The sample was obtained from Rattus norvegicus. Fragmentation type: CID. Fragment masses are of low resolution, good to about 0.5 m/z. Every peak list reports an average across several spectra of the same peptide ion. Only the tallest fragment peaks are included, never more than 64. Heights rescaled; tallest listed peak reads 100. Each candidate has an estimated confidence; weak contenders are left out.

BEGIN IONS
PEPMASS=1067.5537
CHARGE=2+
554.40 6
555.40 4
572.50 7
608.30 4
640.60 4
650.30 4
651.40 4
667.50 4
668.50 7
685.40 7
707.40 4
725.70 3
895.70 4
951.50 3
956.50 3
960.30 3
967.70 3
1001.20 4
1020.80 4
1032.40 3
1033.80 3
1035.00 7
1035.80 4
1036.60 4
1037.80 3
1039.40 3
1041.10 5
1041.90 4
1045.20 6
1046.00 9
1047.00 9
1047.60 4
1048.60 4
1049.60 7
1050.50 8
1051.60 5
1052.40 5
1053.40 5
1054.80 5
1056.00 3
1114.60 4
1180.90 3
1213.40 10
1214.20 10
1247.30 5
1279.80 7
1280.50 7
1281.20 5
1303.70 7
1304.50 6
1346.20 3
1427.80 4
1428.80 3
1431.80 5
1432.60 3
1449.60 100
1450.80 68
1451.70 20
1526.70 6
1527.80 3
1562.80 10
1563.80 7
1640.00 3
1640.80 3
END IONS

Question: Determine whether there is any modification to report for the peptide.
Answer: Yes. The peptide carries the following: carbamidomethylation on C17.

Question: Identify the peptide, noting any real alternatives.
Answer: SQENLIPTHFFIVLTSC(cam)K (99%)

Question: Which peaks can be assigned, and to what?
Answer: 608.30: y5; 685.40: b6; 707.40: y6; 1114.60: y9; 1427.80: b12; 1428.80: b12 iso1; 1431.80: y12-H2O; 1449.60: y12; 1526.70: b13; 1527.80: b13 iso1; 1562.80: y13; 1563.80: y13 iso1; 1640.00: b14; 1640.80: b14 iso1

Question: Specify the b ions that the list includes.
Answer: b6, b12, b13 and b14.

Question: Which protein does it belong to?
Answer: Ectonucleotide pyrophosphatase/phosphodiesterase family member 1 (Enpp1, Q924C3), residues 803 to 820.

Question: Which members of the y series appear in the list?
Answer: y5, y6, y9, y12 and y13.